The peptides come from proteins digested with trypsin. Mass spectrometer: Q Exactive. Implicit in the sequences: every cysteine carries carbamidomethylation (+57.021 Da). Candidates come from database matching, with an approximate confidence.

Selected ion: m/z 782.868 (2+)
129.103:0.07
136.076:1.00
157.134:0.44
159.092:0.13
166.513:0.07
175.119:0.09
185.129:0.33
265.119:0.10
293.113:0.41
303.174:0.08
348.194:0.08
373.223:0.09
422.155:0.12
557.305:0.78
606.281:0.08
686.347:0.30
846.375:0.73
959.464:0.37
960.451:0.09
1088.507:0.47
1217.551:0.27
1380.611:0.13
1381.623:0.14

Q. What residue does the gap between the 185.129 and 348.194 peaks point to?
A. That is a gap of 163.065, so it matches tyrosine (Y) (residue mass 163.063).

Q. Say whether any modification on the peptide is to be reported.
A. No, there is none to report.

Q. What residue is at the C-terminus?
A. Arginine, written R.

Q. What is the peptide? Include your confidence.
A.
- ALYEELCEPSPTR - firm, 99%

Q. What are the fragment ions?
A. imm(Y) at 136.076, a2 at 157.134, y1 at 175.119, b2 at 185.129, internal YE-CO at 265.119, internal YE at 293.113, b3 at 348.194, y3 at 373.223, internal YEE at 422.155, y5 at 557.305, b5 at 606.281, y6 at 686.347, y7 at 846.375, y8 at 959.464, y9 at 1088.507, y10 at 1217.551, y11 at 1380.611, y11 isotope at 1381.623

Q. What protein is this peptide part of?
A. Uracil-DNA glycosylase-like domain-containing protein (Pden_2582, A1B575), residues 47 to 59.